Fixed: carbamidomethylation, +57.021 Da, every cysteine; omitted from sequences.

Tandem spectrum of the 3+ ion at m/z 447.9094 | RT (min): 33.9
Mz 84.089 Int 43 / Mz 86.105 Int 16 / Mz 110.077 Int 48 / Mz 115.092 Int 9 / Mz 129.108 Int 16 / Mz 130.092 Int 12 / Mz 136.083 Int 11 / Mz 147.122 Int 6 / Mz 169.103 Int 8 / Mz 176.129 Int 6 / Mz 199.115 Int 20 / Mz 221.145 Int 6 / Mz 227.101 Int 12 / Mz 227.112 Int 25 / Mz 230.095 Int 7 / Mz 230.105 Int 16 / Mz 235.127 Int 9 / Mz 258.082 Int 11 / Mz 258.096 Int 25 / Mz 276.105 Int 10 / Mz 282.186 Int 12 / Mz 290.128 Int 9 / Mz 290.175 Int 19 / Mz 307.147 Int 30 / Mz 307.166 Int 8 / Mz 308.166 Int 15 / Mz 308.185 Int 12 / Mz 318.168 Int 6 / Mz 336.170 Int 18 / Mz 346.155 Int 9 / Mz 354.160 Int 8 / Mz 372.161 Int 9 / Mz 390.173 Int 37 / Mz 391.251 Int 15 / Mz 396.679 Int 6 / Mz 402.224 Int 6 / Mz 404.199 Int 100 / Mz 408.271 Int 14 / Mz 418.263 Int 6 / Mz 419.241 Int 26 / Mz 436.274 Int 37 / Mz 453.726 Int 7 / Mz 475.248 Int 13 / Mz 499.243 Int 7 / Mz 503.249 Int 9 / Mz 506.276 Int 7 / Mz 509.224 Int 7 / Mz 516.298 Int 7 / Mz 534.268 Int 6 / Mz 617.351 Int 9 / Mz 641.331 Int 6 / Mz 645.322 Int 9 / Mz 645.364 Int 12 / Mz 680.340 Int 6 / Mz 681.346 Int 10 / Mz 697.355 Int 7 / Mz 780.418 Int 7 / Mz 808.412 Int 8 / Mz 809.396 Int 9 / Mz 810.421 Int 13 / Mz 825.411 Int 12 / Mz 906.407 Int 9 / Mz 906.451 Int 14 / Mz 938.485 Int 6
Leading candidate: KGIHPEYIPCK [99%]
PTMs: only the fixed ones
Formula: C61H96N16O16S
Calculated mass: 1340.6911 Da
Intensity explained: 34%
Bonds covered: 5 of 10
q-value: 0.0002
From protein: Large ribosomal subunit protein bL31 (rpmE, P66185)
Position in protein: 3-13
Organism: Helicobacter pylori
Order not fixed by the main ion series: K1-H4, Y7-I8, C10-K11
What each peak is:
m/z 307.147: y2
m/z 404.199: y3
m/z 680.340: y5
m/z 809.396: y6
m/z 906.451: y7
m/z 453.726: y7^2
m/z 436.274: b4
m/z 396.679: y6-NH3^2
m/z 282.186: b3-NH3
m/z 418.263: b4-H2O
m/z 419.241: b4-NH3
m/z 516.298: b5-NH3
m/z 808.412: b7-NH3
m/z 372.161: internal-PEY-H2O
m/z 390.173: internal-PEY

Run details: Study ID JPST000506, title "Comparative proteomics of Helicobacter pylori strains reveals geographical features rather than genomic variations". Enzymatic digestion was performed using trypsin.